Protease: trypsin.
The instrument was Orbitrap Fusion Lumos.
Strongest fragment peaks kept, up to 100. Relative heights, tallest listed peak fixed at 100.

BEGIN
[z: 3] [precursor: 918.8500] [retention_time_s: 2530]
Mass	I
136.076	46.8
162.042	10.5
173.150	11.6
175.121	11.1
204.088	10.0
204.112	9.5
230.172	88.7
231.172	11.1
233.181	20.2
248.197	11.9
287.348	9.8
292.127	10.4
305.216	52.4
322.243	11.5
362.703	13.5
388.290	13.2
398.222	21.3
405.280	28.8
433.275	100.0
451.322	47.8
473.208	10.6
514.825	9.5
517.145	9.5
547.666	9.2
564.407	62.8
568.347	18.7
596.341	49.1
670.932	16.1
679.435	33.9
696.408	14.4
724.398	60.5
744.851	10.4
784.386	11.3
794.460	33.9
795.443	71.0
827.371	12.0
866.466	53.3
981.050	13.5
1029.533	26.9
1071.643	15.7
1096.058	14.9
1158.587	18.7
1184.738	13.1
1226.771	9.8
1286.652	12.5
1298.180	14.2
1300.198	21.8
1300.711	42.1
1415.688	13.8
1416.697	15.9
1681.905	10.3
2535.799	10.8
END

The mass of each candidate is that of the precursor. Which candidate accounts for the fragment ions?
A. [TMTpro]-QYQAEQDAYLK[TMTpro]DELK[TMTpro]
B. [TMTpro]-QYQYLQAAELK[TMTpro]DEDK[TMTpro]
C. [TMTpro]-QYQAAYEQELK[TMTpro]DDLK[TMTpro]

[TMTpro]-QYQAAYEQELK[TMTpro]DDLK[TMTpro], candidate C.

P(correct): 99%
Ion assignments: imm. Y 136.076, intact tag 305.216, a1 405.280, b1 433.275, y1 451.322, y2 564.407, a2 568.347, b2 596.341, y3 679.435, a3 696.408, b3 724.398, y4 794.460, b4 795.443, b5 866.466, b11++ 981.050, b6 1029.533, b13++ 1096.058, b7 1158.587, y5 1226.771, b8 1286.652, b9 1415.688, b9 iso1 1416.697